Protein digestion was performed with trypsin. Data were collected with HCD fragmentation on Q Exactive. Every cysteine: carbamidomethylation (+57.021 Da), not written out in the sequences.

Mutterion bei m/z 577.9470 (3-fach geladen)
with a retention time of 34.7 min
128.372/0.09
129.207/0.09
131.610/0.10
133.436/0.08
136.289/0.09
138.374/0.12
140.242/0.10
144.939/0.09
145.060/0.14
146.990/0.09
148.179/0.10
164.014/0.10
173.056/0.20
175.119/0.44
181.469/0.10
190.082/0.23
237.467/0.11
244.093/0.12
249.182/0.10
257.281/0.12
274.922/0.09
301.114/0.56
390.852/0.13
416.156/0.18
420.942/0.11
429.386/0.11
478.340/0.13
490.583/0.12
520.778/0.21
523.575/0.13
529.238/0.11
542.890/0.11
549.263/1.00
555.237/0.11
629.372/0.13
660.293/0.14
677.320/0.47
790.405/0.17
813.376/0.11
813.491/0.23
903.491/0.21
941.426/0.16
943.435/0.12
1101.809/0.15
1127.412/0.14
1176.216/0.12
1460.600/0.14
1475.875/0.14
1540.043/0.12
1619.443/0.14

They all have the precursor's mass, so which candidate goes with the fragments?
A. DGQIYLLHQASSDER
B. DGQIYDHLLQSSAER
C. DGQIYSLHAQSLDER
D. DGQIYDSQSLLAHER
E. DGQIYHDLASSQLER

B

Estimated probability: 99%
Ion assignments: 175.119 = y1+ | 549.263 = y5+ | 677.320 = y6+ | 790.405 = y7+ | 903.491 = y8+ | 520.778 = y9++ | 173.056 = b2+ | 301.114 = b3+ | 660.293 = y6-NH3+ | 145.060 = a2+ | 416.156 = internal YDH | 529.238 = internal IYDH